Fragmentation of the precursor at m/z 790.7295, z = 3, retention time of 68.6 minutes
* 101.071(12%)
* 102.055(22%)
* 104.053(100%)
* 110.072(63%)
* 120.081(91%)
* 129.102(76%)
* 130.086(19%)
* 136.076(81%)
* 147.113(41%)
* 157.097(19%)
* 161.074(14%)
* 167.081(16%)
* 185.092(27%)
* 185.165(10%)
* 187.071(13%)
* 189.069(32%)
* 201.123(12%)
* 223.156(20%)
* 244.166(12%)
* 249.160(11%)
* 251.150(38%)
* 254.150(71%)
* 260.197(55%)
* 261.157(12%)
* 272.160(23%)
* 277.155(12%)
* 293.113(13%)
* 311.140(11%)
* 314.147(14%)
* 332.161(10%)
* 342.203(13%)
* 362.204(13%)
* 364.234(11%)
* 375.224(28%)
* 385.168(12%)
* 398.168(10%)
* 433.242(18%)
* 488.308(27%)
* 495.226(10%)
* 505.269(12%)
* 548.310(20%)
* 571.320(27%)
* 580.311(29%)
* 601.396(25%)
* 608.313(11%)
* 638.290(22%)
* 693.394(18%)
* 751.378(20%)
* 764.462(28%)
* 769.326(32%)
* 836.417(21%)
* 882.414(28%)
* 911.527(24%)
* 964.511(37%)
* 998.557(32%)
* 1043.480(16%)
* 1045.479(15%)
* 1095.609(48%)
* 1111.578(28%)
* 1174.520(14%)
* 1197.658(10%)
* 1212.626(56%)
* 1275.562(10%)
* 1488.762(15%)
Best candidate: MGENSIHIYETPSFYLLDLK [high, 99%]
Calculated mass: 2369.1613 Da | Bonds covered: 14 of 19 | Protein's organism: Drosophila melanogaster | Order not shown by the fragments: M1-G2, E3-H7
Ion assignments: 102.055 = imm. E | 104.053 = imm. M | 110.072 = imm. H | 120.081 = imm. F | 129.102 = y1-18 | 130.086 = y1-17 | 136.076 = imm. Y | 147.113 = y1 | 157.097 = int PS-28 | 161.074 = a2 | 167.081 = int PS-18 | 185.092 = int PS | 187.071 = int GE | 189.069 = b2 | 201.123 = int SI | 223.156 = int IH-28 | 249.160 = int IY-28 | 251.150 = int IH | 260.197 = y2 | 277.155 = int IY | 293.113 = int YE | 311.140 = int FY | 332.161 = int PSF | 342.203 = int LLD | 364.234 = int IHI | 375.224 = y3 | 385.168 = b7^2 | 488.308 = y4 | 495.226 = int PSFY | 505.269 = int YLLD | 548.310 = y9^2 | 601.396 = y5 | 608.313 = int PSFYL | 638.290 = b11^2 | 764.462 = y6 | 769.326 = b7 | 882.414 = b8 | 911.527 = y7 | 998.557 = y8 | 1045.479 = b9 | 1095.609 = y9 | 1174.520 = b10 | 1275.562 = b11 | 1488.762 = y12

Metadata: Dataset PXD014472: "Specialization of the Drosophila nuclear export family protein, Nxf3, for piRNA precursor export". The sample was obtained from Drosophila melanogaster. The sample: strain: w1118; material: ovary; genotype: wild type (control); time: 3-5 days old; treatment: Nxf3 immunoprecipitation; extract: anti-Nxf3 immunoprecipitate, on-bead trypsin digest. The enzyme used for digestion was trypsin. The mass spectrometer used was Q Exactive HF, with HCD as the fragmentation method.